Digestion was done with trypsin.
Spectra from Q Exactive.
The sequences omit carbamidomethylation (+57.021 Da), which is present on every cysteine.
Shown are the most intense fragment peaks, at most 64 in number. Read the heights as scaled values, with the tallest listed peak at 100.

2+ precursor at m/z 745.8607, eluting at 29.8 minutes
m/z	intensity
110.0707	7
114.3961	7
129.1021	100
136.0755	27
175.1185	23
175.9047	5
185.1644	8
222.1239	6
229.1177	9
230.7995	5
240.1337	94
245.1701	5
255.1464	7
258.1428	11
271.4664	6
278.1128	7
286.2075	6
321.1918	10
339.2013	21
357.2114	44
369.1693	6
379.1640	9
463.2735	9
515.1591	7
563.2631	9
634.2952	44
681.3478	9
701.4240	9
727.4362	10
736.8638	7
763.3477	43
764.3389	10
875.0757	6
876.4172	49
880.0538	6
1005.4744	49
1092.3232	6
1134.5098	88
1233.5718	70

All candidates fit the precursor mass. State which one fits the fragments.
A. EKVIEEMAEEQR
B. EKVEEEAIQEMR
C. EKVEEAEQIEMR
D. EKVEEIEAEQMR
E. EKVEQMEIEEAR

D

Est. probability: 99%
Peak annotations: 175.1185 = y1 +R, 563.2631 = y4 +EQM, 634.2952 = y5 +A, 763.3477 = y6 +E, 876.4172 = y7 +I, 1005.4744 = y8 +E, 1134.5098 = y9 +E, 1233.5718 = y10 +V, 681.3478 = y11 2+ +K, 258.1428 = b2 +EK, 357.2114 = b3 +V, 240.1337 = b2-H2O, 339.2013 = b3-H2O, 736.8638 = precursor-H2O 2+, 229.1177 = int. VE